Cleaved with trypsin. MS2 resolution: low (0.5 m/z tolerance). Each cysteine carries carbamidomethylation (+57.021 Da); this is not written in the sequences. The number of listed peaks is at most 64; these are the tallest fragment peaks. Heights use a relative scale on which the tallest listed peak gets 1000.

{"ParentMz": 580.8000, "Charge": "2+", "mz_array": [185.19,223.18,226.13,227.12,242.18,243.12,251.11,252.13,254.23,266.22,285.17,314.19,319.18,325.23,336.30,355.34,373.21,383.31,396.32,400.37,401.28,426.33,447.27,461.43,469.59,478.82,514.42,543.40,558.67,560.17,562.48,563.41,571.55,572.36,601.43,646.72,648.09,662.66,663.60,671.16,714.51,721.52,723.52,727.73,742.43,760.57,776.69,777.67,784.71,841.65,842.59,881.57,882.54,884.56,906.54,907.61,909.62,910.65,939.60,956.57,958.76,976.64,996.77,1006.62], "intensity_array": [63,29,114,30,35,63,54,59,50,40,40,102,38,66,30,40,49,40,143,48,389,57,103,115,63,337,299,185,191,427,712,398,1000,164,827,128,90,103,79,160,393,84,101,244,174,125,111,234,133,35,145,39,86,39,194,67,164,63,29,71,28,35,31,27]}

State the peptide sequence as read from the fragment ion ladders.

The precursor m/z of 580.8000 at charge 2+ translates to a neutral mass of 1159.585 Da.

For the y series, read from the C-terminus and start from water plus a proton (19.018):
y? 185.19: +166.17 = a gap, not read here
y? 314.19: +129.00 = E
y? 401.28: +87.09 = S
y? 514.42: +113.14 = L/I
y? 601.43: +87.01 = S
y? 714.51: +113.08 = L/I
y? 842.59: +128.08 = K/Q
y? 956.57: +113.98 = N
From the final y ion to the full peptide (MH+): 204.02 = a gap, perhaps F + G, or G + M(+15.99)

b series, reading in from the N-terminus, initial value a proton (1.007):
b? 319.18: +318.17 = a gap, not read here
b? 447.27: +128.09 = K/Q
b? 760.57: +313.30 = a gap, not read here
b? 976.64: +216.07 = a gap, perhaps D + T, or E + S
Subtract the last b ion from the whole peptide (MH+, less water): 165.94 = a gap, not read here

Sequence with mass gaps: (204.02 Da)N(K/Q)LSLSE(166.17 Da). I and L are not distinguished.

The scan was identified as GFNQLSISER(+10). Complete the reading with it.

204.02 = GF (calculated 204.090)
166.17 = R(+10) (calculated 166.109)
The peptide's calculated mass is 1159.586 Da.

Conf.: 99%
Ions assigned:
y1 185.19
y2 314.19
b3 319.18
y3-H2O 383.31
y3 401.28
b4 447.27
y8²⁺ 478.82
y4 514.42
b5-NH3 543.40
precursor-H2O²⁺ 571.55
y5 601.43
y6 714.51
b7-H2O 742.43
b7 760.57
y7 842.59
y8-NH3 939.60
y8 956.57
b9 976.64